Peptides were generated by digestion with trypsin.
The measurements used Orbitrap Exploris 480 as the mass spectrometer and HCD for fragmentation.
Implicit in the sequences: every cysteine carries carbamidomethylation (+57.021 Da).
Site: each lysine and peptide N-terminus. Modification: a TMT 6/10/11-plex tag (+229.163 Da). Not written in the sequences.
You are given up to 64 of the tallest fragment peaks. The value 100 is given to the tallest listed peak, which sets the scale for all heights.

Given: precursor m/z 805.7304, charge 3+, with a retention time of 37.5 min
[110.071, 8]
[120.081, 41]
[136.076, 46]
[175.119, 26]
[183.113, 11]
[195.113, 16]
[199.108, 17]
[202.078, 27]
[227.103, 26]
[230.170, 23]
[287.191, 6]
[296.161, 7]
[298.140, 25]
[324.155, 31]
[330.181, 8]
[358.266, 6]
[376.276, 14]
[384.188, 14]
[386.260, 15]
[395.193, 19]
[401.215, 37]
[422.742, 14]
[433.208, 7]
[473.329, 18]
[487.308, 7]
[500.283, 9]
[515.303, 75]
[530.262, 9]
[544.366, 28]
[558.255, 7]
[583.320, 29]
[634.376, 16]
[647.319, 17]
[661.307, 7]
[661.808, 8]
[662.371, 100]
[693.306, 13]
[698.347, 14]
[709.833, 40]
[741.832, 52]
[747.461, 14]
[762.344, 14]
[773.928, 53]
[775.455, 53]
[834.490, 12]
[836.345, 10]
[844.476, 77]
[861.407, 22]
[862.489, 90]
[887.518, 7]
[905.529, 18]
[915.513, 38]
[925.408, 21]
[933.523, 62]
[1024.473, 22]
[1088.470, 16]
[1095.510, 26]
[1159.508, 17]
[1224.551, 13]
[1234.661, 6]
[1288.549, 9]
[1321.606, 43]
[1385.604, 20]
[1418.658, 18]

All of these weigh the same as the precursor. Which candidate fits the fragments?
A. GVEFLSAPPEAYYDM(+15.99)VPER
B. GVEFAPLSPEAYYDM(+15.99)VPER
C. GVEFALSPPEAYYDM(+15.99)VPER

A, sequence GVEFLSAPPEAYYDM(+15.99)VPER. The b and y ions that match come to 19 for A, 15 for B and 17 for C.

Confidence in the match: 99%
Marked peaks: 120.081: imm(F), 136.076: imm(Y), 175.119: y1, 195.113: int PP, 199.108: int PE-CO, 227.103: int PE, 230.170: whole tag, 287.191: b1, 298.140: int PEA, 324.155: int PPE, 358.266: a2, 384.188: y3-NH3, 386.260: b2, 395.193: int APPE, 401.215: y3, 487.308: a3, 500.283: y4, 515.303: b3, 558.255: int PPEAY, 583.320: y5-CH4SO, 634.376: a4, 647.319: y5, 661.307: y11-CH4SO++, 661.808: y11-CH4SO++ 13C, 662.371: b4, 693.306: y11++, 698.347: y6-CH4SO, 709.833: y12-CH4SO++, 741.832: y12++, 747.461: a5, 762.344: y6, 775.455: b5, 834.490: a6, 844.476: b6-H2O, 861.407: y7-CH4SO, 862.489: b6, 905.529: a7, 915.513: b7-H2O, 925.408: y7, 933.523: b7, 1024.473: y8-CH4SO, 1088.470: y8, 1095.510: y9-CH4SO, 1159.508: y9, 1224.551: y10-CH4SO, 1288.549: y10, 1321.606: y11-CH4SO, 1385.604: y11, 1418.658: y12-CH4SO